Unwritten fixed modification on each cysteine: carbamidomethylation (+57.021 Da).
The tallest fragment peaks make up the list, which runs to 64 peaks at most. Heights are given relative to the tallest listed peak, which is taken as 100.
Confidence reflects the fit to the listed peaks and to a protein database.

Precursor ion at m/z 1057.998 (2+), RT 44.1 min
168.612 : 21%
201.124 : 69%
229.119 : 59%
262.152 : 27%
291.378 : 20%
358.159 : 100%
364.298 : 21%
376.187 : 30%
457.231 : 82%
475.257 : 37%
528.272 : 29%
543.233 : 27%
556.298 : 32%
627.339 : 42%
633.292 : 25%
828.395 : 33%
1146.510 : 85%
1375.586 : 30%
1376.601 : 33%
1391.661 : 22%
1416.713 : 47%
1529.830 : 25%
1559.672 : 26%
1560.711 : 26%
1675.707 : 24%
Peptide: DIEVVAINDPFMDLNHLC
Match confidence: good, 90%
Could also be: none found
Elemental formula: C92H143N23O30S2
Matched intensity: 60%
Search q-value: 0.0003
Termini: one end was not made by the enzyme
Residues the ladder does not order: D1-I2, N8-D9, P10-L14, N15-C18
Fragment annotation:
* 543.233 = y4
* 1146.510 = y9
* 1375.586 = y11
* 1559.672 = y13
* 229.119 = b2
* 358.159 = b3
* 457.231 = b4
* 556.298 = b5
* 627.339 = b6
* 201.124 = a2
* 1376.601 = y11 isotope

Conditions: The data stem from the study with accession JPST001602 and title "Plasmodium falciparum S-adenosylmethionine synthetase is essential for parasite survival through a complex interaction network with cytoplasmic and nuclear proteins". Sample conditions: organism: Plasmodium falciparum; strain: NF54; extract: streptavidin pull-down of biotinylated proteins; method: nanoLC-MS/MS Orbitrap Exploris 480 DDA positive mode. Digestion enzyme: trypsin. Which fragmentation method? HCD.